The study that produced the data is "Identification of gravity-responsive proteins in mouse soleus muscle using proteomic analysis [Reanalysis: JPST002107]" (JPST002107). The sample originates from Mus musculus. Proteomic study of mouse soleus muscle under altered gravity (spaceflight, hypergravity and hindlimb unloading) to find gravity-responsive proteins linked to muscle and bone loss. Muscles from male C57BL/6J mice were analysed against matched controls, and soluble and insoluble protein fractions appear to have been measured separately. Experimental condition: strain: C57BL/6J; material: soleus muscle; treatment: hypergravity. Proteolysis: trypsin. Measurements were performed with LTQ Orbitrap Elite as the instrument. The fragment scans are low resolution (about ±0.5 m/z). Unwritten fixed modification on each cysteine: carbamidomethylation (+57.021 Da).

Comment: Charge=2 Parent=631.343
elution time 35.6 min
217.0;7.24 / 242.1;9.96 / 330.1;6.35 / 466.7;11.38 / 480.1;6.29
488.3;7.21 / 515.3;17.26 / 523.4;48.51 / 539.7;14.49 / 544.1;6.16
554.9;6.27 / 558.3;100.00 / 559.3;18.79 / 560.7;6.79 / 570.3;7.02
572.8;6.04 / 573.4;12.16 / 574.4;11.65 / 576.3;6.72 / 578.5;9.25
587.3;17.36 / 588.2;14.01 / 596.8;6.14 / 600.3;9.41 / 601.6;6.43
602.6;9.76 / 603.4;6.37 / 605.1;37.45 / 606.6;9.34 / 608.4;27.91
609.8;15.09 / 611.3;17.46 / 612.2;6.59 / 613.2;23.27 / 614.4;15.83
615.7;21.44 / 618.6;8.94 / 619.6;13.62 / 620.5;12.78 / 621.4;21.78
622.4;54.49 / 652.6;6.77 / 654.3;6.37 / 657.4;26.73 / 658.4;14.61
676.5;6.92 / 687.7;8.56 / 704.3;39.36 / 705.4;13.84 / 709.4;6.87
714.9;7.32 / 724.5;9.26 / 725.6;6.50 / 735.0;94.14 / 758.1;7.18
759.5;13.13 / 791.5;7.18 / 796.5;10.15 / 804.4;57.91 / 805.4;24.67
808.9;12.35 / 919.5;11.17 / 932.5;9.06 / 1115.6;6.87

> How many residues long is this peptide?
The peptide has 11 residues.

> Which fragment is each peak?
217.0 (b2), 330.1 (b3), 466.7 (y8^2), 523.4 (y9^2), 558.3 (y5), 559.3 (y5 iso1), 587.3 (b5-H2O), 622.4 (parent-H2O^2), 657.4 (y6), 658.4 (y6 iso1), 676.5 (a6), 704.3 (b6), 705.4 (b6 iso1), 804.4 (y7), 805.4 (y7 iso1), 932.5 (y8), 1115.6 (b10)

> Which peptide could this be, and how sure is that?
SELKFVPKGEQ
Conf.: confident, 99%